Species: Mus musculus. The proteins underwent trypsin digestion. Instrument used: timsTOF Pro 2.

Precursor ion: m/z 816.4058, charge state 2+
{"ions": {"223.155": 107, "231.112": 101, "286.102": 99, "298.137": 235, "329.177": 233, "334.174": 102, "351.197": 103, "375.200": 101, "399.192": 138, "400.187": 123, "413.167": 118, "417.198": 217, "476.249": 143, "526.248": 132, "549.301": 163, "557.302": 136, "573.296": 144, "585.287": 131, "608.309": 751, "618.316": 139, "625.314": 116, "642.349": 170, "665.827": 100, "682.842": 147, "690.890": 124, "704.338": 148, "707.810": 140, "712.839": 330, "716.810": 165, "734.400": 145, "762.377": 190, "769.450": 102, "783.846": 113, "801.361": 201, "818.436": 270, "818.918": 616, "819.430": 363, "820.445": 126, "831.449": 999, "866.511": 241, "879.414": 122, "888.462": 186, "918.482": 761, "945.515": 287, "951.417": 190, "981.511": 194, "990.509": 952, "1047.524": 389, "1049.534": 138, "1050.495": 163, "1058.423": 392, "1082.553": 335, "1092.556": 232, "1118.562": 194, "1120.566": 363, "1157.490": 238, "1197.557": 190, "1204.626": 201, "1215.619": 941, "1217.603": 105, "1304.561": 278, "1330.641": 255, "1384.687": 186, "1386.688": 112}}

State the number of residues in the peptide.
14 residues long.

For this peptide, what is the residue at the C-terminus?
Arginine, i.e. R.

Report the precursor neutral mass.
The neutral mass is 1630.797 Da, from (m/z − 1.00728) × 2.

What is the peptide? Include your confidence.
TSLDPAESPPWLYR
Certainty: 0.99
Could also be: none close

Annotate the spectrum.
413.167 is int DPAE; 417.198 is b4; 585.287 is b6; 608.309 is y10²⁺; 665.827 is y11²⁺; 734.400 is y5; 801.361 is b8; 831.449 is y6; 918.482 is y7; 1047.524 is y8; 1118.562 is y9; 1215.619 is y10; 1330.641 is y11